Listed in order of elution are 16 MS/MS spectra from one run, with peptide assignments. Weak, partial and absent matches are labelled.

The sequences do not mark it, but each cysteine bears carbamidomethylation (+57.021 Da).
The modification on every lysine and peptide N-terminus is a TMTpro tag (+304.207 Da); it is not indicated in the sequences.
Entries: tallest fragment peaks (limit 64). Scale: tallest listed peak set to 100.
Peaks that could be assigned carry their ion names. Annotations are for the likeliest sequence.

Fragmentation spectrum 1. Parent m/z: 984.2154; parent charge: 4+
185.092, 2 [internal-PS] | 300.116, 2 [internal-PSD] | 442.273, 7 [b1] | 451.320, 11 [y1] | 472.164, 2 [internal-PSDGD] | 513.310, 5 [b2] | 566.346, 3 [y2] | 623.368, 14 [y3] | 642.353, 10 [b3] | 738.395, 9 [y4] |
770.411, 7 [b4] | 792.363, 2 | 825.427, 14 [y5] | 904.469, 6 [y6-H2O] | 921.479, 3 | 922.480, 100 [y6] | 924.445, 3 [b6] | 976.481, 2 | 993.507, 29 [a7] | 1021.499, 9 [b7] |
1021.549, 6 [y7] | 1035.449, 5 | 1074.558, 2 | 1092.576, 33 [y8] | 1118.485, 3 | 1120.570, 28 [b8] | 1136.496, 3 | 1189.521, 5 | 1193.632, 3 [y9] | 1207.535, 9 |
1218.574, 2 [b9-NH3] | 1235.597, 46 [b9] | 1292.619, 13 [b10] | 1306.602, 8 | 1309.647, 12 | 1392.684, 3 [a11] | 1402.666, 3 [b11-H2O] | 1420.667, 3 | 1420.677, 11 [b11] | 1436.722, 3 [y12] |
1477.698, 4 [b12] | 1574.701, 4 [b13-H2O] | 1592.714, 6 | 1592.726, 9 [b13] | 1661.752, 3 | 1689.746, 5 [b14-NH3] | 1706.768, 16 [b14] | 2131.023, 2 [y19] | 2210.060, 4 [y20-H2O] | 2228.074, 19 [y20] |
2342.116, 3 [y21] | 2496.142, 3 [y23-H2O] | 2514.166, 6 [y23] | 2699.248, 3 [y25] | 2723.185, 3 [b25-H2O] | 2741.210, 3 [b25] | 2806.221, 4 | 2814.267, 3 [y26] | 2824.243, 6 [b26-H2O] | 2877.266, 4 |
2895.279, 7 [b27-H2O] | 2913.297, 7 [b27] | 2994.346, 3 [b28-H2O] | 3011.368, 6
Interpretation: HAEQN[Ammonia-loss]GPVDGQGDNPGTQAAEHGADTAVPSDGDK (prob. 0.70)
Precursor neutral mass: 3932.832 Da

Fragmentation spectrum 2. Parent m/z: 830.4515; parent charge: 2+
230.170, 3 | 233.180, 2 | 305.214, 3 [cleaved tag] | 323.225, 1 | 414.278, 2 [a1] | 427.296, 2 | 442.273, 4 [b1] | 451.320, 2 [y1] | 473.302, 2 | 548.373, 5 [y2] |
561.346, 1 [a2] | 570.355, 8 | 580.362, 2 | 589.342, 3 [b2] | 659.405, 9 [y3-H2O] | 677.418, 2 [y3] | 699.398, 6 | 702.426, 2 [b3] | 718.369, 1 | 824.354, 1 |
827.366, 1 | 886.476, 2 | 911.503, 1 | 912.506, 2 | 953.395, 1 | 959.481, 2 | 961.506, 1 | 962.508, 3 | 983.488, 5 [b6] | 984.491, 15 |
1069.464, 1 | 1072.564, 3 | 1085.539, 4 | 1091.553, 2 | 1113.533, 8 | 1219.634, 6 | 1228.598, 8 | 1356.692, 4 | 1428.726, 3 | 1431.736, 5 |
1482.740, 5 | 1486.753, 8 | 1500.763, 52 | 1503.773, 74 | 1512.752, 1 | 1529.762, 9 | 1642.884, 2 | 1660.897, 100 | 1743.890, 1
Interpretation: HFISGDEPK with a sodium ion in place of a proton (+21.982 Da) (unlocalised) (prob. 0.40)
Precursor neutral mass: 1658.888 Da

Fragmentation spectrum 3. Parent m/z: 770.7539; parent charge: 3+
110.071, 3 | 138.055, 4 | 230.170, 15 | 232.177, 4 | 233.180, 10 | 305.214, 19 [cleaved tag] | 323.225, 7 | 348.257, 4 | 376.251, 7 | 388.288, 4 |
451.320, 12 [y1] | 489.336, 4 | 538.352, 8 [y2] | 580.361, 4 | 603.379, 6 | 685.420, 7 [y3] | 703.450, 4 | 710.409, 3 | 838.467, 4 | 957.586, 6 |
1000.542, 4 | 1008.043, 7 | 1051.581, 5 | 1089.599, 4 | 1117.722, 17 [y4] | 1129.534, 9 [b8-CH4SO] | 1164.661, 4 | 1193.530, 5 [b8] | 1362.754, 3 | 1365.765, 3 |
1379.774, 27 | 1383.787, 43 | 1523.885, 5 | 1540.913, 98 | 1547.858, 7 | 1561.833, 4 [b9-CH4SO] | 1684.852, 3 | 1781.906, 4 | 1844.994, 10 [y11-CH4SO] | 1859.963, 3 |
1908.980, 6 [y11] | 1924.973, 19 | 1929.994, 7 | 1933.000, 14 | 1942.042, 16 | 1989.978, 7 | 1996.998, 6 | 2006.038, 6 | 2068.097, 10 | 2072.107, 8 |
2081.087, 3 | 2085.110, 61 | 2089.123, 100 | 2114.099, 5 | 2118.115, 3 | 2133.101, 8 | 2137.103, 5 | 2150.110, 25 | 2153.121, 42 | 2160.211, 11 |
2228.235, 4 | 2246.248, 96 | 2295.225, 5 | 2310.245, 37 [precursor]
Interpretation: PPSSM[Oxidation]EEDKFSK (prob. 0.75)
Precursor neutral mass: 2309.240 Da

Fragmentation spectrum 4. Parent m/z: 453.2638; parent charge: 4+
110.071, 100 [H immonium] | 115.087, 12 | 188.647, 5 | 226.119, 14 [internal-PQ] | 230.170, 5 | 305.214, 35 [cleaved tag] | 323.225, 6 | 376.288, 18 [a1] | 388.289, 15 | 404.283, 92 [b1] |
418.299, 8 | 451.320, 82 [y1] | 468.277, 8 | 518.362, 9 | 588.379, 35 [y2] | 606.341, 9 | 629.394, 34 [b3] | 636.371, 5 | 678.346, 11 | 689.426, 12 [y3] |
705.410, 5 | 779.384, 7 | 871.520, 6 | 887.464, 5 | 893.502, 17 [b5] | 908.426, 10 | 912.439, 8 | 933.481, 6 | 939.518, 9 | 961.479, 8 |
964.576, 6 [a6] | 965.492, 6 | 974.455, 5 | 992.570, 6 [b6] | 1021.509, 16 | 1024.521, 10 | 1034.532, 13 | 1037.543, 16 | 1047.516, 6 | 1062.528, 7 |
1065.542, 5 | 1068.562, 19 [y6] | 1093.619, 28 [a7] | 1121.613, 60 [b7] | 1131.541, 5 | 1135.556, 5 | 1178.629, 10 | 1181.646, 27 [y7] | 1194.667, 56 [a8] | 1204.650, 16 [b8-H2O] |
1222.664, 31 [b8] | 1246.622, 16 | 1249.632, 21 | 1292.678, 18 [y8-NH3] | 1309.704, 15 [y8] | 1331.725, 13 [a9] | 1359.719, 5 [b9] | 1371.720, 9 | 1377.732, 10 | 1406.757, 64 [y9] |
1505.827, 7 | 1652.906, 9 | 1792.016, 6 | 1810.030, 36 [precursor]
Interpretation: VPQIEVETHK, carrying a sodium ion in place of a proton (+21.982 Da) at an undetermined site (prob. 0.90)
Precursor neutral mass: 1809.026 Da

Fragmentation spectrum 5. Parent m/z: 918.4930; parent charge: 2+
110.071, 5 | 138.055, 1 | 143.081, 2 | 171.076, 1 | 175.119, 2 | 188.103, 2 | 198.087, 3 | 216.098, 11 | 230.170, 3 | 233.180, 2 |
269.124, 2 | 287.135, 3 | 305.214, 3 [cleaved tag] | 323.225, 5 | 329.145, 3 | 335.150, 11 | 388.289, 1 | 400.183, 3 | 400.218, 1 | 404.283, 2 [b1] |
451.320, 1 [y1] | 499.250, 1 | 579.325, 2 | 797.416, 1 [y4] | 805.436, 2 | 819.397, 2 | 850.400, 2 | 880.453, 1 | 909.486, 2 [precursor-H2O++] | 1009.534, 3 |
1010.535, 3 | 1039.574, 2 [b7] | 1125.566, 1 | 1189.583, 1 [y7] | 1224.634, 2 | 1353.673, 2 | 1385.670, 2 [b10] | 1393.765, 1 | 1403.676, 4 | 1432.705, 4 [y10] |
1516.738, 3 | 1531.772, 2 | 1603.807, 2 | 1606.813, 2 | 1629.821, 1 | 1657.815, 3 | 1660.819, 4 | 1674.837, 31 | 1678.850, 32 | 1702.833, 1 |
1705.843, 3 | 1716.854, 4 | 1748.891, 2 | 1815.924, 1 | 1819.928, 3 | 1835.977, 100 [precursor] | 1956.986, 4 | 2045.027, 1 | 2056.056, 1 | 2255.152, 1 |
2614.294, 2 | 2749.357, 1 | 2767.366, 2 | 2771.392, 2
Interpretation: VGSVLQEGCEK with a sodium ion in place of a proton (+21.982 Da) (unlocalised) (prob. 0.40)
Precursor neutral mass: 1834.971 Da

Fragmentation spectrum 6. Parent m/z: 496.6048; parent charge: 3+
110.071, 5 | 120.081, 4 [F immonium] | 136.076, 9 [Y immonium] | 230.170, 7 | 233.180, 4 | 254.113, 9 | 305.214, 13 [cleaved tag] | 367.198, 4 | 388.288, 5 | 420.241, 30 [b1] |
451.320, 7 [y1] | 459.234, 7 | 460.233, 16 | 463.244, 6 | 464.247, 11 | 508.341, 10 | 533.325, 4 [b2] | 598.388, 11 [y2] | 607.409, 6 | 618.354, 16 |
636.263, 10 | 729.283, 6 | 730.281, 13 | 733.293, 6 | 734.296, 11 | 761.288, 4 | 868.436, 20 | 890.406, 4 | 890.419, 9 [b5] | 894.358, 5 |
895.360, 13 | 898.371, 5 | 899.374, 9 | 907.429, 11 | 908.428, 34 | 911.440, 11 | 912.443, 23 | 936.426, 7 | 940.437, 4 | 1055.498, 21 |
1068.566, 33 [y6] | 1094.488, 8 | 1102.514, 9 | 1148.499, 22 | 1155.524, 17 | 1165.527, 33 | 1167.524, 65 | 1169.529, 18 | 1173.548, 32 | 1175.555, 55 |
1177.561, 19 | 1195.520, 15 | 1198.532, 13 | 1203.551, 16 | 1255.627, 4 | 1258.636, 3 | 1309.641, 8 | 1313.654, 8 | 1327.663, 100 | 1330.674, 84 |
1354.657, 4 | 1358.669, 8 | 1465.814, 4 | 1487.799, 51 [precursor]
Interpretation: DLYGDFK and a sodium ion in place of a proton (+21.982 Da), position not fixed by the fragments (prob. 0.40)
Precursor neutral mass: 1486.793 Da

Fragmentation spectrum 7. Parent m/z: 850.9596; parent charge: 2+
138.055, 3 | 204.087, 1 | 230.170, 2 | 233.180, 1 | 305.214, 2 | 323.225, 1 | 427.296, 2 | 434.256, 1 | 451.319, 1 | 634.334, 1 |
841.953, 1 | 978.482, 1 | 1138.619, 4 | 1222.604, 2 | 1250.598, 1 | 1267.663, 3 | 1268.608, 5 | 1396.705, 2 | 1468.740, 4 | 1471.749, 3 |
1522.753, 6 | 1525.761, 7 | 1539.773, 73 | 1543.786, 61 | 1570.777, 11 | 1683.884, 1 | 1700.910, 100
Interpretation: no confident match
Precursor neutral mass: 1699.905 Da

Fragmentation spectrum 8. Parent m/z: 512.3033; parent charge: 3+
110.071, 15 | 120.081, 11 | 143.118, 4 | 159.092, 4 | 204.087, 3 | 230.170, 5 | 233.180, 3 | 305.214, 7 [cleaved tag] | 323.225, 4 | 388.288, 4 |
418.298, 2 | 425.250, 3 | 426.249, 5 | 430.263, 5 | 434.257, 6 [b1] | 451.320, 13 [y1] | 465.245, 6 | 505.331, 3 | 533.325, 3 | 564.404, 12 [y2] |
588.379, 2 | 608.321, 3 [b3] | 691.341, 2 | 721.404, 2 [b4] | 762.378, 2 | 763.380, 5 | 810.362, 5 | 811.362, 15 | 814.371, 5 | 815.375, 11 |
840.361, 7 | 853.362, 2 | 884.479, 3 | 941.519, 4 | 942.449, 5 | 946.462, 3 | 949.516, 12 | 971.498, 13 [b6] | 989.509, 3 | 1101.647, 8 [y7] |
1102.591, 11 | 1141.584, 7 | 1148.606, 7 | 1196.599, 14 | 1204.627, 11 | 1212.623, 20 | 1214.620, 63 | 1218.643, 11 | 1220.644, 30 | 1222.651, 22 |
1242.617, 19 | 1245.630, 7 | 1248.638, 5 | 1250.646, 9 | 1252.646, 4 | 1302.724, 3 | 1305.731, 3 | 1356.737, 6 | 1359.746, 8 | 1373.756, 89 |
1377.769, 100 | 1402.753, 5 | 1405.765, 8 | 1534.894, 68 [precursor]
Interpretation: ESSLIDLK plus a sodium ion in place of a proton (+21.982 Da), site not determined (prob. 0.40)
Precursor neutral mass: 1533.888 Da

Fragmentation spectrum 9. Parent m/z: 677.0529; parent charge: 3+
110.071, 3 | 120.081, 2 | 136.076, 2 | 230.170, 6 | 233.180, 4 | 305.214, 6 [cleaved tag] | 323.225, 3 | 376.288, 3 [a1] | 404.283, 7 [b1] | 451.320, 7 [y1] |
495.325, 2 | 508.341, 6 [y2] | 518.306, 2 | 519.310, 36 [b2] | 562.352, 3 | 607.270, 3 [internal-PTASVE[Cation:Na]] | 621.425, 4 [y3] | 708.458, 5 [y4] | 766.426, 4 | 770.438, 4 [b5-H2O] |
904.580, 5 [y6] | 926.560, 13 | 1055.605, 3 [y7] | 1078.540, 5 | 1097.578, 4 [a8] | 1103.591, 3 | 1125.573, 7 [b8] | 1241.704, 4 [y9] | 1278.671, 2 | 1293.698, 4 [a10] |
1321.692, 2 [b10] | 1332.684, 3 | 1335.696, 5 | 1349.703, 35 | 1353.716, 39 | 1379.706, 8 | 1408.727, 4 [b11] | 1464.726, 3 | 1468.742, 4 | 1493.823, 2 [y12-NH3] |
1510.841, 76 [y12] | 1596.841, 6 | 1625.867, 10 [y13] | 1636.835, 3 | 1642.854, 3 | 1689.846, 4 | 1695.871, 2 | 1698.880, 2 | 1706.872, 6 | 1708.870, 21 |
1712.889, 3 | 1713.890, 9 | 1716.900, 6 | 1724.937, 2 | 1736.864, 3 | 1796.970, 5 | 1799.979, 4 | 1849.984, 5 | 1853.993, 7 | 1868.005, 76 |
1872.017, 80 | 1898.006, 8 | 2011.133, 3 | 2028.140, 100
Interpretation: VDPTASVEPVSLGK with a sodium ion in place of a proton (+21.982 Da) (unlocalised) (prob. 0.90)
Species: Rattus norvegicus
Precursor neutral mass: 2028.137 Da

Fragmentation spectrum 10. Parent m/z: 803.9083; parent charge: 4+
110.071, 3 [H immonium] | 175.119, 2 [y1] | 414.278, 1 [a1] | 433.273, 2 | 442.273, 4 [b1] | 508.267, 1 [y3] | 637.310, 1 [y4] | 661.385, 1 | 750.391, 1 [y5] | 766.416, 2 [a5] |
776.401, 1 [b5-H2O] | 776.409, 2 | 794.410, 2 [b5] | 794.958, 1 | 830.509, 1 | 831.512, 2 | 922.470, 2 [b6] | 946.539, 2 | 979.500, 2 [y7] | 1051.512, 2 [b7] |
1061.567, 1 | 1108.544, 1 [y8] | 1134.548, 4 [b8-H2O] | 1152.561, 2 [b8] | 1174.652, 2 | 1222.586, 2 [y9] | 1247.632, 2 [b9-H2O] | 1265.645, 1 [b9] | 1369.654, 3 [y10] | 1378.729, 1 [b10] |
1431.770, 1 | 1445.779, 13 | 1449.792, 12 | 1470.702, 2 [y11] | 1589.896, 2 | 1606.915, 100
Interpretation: HPN[Ammonia-loss]GTQETILLNHTFNETQIEWFR (prob. 0.70)
Precursor neutral mass: 3211.604 Da

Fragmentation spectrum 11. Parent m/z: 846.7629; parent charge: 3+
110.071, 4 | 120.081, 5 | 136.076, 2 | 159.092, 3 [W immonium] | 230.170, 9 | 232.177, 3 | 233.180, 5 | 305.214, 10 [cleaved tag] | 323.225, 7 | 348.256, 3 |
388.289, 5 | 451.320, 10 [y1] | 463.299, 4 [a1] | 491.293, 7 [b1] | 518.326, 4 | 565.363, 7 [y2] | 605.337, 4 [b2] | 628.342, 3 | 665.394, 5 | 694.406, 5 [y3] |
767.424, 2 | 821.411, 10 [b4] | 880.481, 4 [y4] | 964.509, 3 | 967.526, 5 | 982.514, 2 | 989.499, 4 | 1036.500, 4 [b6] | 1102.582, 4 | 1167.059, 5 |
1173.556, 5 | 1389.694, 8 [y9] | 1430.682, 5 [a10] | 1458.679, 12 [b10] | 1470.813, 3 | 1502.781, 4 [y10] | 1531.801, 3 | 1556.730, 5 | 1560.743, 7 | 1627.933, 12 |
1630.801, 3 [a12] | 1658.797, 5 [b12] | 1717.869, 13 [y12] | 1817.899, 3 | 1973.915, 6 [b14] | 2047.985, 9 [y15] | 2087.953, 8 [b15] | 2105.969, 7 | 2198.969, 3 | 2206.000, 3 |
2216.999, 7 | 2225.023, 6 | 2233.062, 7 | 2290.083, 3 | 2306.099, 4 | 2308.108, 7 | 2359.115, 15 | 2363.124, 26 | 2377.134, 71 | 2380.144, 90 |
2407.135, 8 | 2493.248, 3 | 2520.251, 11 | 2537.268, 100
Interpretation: WNTDNTLGTEISWENK, carrying a sodium ion in place of a proton (+21.982 Da) at an undetermined site (prob. 0.90)
Species: Rattus norvegicus
Precursor neutral mass: 2537.267 Da

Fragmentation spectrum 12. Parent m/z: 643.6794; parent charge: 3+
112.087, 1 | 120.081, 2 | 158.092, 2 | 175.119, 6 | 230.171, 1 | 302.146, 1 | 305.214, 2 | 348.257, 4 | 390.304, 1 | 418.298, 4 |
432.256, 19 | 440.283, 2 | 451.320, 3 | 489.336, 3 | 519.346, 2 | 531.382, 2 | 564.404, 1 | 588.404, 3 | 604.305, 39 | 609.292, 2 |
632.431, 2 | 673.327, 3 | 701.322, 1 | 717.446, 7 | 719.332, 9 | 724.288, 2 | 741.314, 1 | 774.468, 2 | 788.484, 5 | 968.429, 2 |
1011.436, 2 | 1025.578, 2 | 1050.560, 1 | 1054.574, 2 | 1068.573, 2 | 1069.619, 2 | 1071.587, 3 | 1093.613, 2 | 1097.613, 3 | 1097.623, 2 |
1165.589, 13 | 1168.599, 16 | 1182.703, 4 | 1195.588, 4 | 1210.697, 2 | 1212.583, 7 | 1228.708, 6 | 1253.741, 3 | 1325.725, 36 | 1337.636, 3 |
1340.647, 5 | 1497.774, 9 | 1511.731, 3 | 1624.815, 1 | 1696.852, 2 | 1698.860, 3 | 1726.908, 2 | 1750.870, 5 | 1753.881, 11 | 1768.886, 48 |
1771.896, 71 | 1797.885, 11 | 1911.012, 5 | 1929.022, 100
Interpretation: no confident match
Precursor neutral mass: 1928.016 Da

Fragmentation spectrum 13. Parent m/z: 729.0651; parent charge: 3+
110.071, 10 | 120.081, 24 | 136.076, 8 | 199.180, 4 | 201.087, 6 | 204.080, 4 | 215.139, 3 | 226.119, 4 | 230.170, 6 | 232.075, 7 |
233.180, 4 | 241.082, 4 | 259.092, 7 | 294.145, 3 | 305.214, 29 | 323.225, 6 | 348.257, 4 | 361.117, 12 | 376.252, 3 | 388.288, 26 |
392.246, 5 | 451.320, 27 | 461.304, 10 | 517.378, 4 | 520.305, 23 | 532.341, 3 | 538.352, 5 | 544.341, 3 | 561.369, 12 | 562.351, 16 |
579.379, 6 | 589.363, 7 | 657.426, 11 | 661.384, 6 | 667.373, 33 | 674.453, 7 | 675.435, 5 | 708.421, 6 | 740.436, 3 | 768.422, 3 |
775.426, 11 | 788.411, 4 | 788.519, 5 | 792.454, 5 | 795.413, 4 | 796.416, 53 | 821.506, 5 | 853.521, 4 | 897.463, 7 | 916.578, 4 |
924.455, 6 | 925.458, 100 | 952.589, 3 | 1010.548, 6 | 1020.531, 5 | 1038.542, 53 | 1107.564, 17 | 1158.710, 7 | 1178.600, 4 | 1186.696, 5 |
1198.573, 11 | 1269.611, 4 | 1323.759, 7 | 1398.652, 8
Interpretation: no reliable match
Precursor neutral mass: 2184.173 Da

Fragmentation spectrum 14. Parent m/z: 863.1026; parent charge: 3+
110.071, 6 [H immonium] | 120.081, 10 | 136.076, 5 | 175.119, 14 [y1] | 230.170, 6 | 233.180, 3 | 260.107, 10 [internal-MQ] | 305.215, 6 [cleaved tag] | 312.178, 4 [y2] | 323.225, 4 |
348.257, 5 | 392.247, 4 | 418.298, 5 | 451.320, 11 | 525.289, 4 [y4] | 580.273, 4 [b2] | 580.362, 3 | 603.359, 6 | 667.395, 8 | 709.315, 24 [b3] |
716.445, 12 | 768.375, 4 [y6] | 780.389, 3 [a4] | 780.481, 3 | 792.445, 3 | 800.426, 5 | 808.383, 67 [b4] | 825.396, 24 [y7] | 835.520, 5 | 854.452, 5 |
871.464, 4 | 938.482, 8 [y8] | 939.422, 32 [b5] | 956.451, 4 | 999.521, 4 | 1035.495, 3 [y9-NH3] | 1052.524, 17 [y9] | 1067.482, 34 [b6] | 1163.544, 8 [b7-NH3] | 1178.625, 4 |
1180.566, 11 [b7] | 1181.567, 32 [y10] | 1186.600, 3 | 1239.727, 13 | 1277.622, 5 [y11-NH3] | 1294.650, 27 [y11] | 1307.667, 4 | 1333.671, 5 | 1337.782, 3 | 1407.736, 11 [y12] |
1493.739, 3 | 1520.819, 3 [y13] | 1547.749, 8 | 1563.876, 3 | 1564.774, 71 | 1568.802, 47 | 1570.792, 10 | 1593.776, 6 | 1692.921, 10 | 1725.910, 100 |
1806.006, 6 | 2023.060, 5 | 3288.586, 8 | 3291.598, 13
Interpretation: CDEVMQLLLENLGNENVHR (prob. 0.99)
Theoretical neutral mass: 2586.2855 Da
Explained intensity: 45%
Species: Rattus norvegicus
Precursor neutral mass: 2586.286 Da
Stretches of unproven order: C1-D2, N14-E15, N16-V17

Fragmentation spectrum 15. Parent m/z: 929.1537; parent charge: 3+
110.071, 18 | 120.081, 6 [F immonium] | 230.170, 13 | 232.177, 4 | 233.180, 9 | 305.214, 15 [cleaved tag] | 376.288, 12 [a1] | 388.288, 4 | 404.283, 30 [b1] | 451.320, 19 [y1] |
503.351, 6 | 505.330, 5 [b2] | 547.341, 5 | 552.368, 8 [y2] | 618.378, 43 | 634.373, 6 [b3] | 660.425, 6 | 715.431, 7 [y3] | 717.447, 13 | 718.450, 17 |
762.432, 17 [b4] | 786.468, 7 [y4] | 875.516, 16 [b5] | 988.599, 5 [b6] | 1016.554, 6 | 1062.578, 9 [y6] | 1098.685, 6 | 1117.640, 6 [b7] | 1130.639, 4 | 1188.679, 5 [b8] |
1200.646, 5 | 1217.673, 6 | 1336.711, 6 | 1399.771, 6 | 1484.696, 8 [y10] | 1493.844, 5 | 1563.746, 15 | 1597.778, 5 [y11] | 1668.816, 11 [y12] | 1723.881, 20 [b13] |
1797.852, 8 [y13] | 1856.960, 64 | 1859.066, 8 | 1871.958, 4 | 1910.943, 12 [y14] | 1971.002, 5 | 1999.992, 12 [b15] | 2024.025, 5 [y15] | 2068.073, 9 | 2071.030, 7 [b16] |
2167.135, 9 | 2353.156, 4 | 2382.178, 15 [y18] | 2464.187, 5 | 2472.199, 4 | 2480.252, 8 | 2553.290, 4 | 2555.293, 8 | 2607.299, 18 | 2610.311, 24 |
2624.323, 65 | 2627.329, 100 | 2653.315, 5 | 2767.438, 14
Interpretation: VTEQLIEAINNGDFEAYTK with a sodium ion in place of a proton (+21.982 Da) (unlocalised) (prob. 0.90)
Species: Rattus norvegicus
Precursor neutral mass: 2784.439 Da

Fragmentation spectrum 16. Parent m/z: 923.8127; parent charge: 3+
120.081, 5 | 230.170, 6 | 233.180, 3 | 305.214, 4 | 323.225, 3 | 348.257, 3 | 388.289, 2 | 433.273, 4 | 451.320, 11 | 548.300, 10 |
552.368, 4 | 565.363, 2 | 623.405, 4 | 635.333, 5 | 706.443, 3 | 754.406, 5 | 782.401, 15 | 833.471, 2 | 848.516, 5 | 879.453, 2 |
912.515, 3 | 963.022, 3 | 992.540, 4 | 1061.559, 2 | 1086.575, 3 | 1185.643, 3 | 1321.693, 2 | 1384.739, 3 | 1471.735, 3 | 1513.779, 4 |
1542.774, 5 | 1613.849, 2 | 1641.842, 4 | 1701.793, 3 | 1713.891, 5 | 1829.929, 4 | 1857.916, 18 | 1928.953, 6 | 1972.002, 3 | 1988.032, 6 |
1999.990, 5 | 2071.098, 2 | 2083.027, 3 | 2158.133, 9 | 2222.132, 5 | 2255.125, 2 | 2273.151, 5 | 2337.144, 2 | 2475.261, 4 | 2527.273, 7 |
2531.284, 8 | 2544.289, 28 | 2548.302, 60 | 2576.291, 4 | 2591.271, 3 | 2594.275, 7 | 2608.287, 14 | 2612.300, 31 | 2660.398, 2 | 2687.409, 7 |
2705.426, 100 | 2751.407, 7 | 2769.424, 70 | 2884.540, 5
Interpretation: no peptide assigned
Precursor neutral mass: 2768.416 Da

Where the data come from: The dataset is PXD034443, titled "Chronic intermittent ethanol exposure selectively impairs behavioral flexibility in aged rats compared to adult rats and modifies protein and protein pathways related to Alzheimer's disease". The sample analysed here came from Rattus norvegicus. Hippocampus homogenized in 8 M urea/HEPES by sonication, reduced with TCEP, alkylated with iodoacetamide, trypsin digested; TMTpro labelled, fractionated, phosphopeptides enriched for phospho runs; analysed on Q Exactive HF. Protein cleavage by trypsin. The data come from Q Exactive HF.